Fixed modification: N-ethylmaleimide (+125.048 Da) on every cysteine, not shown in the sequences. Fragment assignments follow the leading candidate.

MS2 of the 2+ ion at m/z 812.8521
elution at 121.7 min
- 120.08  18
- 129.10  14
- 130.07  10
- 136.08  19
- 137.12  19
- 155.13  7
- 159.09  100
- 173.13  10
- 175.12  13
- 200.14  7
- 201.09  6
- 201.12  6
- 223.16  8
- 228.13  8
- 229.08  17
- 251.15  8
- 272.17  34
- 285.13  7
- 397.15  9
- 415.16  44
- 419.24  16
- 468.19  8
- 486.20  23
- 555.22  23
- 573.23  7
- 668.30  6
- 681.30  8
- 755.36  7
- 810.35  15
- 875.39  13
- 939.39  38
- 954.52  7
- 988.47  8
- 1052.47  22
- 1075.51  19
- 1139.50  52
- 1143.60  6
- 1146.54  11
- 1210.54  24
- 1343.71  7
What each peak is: {"y(1)": 175.12, "y(2)": 272.17, "y(3)": 419.24, "y(5)": 681.30, "y(6)": 810.35, "y(7)": 939.39, "y(8)": 1052.47, "y(9)": 1139.50, "y(10)": 1210.54, "b(2)": 229.08, "b(3)": 415.16, "b(4)": 486.20, "b(5)": 573.23, "y(7)-CH4SO": 875.39, "y(8)-CH4SO": 988.47, "y(9)-CH4SO": 1075.51, "y(10)-CH4SO": 1146.54, "b(3)-H2O": 397.15, "b(4)-H2O": 468.19, "b(5)-H2O": 555.22, "b(6)-H2O": 668.30, "a(2)": 201.09, "internal SI-CO": 173.13, "internal SI": 201.12, "F immonium": 120.08, "W immonium": 159.09}
Best candidate: (ac)-ADWASIEEM(ox)DFPR [probable]
Chemical formula: C71H101N17O25S
Explained intensity: 80%
Bond coverage: 10 of 12
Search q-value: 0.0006
Organism: Drosophila melanogaster
Measured neutral mass: 1623.690 Da
Stretches of unproven order: A1-D2, M9-D10

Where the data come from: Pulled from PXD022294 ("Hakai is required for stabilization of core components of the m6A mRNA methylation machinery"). The sample was sourced from Drosophila melanogaster. The proteins underwent trypsin digestion. Spectra were acquired by HCD fragmentation; the instrument was Q Exactive Plus.